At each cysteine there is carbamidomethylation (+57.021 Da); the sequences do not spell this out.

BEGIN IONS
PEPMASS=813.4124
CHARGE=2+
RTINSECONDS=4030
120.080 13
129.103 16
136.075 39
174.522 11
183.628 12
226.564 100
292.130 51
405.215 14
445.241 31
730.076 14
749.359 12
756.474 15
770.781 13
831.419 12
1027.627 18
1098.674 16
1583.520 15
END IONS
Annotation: 129.103 y1-H2O | 136.075 imm(Y) | 292.130 b2 | 405.215 b3 | 445.241 y4 | 831.419 y8
Sequence: YQILNYALSDPSNK
Reliability: 90%
Modified residues: none | Molecular formula: C73H112N18O24 | Calculated mass: 1624.8097 Da | Precursor mass error: +0.3 ppm | Bonds covered: 4 of 13 | Observed mass: 1624.810 Da | Termini: one end was not made by the enzyme | Order taken from the database: Y1-Q2, L4-Y6, A7-D10, P11-K14

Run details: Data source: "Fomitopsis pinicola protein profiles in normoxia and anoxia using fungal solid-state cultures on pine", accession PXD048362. The sample analysed here came from Fomitopsis pinicola. enzyme=trypsin. Which instrument? Orbitrap Exploris 480.